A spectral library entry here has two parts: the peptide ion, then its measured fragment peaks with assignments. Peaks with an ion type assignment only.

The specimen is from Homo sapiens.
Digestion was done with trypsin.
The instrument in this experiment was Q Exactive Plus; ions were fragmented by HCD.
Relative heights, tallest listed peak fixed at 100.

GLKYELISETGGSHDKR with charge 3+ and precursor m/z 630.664
[
136.076	19 imm(Y);
143.118	30 a2;
171.113	9 b2;
175.119	54 y1;
189.088	6 internal-SE-CO;
201.124	6 internal-IS;
215.139	12 internal-EL-CO;
217.083	9 internal-SE;
242.186	6 internal-LK;
243.134	16 internal-EL;
265.119	13 internal-YE-CO;
278.154	6 y4++;
281.197	5 b3-H2O;
293.114	46 internal-YE;
303.214	100 y2;
378.691	11 y7++;
406.198	22 internal-YEL;
418.243	11 y3;
429.215	18 y8++;
444.260	7 b4-H2O;
462.273	13 b4;
534.296	5 internal-LKYE;
537.254	17 y10++;
555.303	8 y4;
573.960	6 y15+++;
591.316	9 b5;
593.795	11 y11++;
642.332	6 y5;
650.338	9 y12++;
699.354	11 y6;
704.400	15 b6;
714.859	8 y13++;
756.376	37 y7;
796.389	12 y14++;
857.423	34 y8;
986.466	13 y9;
1055.489	6 y10-H2O;
1073.500	45 y10;
1186.585	11 y11
]
Certainty: 99%

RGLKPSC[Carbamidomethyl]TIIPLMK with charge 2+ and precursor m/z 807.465
[
129.103	100 y1-H2O;
130.087	14 y1-NH3;
147.113	25 y1;
260.143	7 y2-H2O;
278.154	46 y2;
342.185	10 internal-PLM;
391.240	6 y3;
450.740	6 b8++;
455.312	7 b4;
488.291	85 y4;
498.278	9 b9-H2O++;
507.283	18 b9++;
554.819	5 b10-H2O++;
563.826	11 b10++;
601.374	7 y5;
612.350	15 b11++;
798.957	5 precursor-NH3++;
985.569	7 a9;
1013.559	12 b9;
1098.646	45 a10;
1126.642	55 b10;
1467.815	5 b13
]
Certainty: 99%